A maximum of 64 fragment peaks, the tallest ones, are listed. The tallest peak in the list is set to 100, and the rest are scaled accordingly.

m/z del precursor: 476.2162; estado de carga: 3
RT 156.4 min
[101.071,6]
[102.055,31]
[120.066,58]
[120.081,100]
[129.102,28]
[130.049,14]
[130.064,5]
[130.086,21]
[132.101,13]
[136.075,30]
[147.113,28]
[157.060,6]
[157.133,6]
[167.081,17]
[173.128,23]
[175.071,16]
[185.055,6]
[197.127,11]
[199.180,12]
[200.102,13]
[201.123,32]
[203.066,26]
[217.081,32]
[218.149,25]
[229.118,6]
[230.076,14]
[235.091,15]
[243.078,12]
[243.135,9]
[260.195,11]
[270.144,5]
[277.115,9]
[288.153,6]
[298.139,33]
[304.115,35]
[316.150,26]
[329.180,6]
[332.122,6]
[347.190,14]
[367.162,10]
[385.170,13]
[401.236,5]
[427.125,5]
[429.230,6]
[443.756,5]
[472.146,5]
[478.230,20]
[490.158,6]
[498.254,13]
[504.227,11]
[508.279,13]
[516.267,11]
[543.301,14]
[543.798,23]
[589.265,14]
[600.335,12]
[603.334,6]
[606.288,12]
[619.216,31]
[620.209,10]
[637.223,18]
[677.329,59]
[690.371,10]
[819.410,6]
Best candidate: EMDNFLAQMEAK (99%)
Modified residues: none; Chemical formula: C60H95N15O21S2; Mass error: -0.0 ppm; Explained intensity: 45%; Bonds covered: 8 of 11; Measured neutral mass: 1425.627 Da; Residues whose order the peaks leave open: E1-N4
Peaks accounted for: 147.113 y1 | 218.149 y2 | 347.190 y3 | 478.230 y4 | 606.288 y5 | 677.329 y6 | 490.158 b4 | 637.223 b5 | 129.102 y1-H2O | 130.086 y1-NH3 | 201.123 y2-NH3 | 329.180 y3-H2O | 589.265 y5-NH3 | 243.078 b2-H2O | 472.146 b4-H2O | 619.216 b5-H2O | 102.055 a1 | 200.102 int(AQ) | 230.076 int(DN) | 101.071 imm. Q | 120.081 imm. F

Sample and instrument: Source species: Homo sapiens. Experimental condition: material: colorectal tissue, microdissected cells (FFPE); clinical group: normal mucosa. Digested with trypsin. Precursor fragmentation: HCD.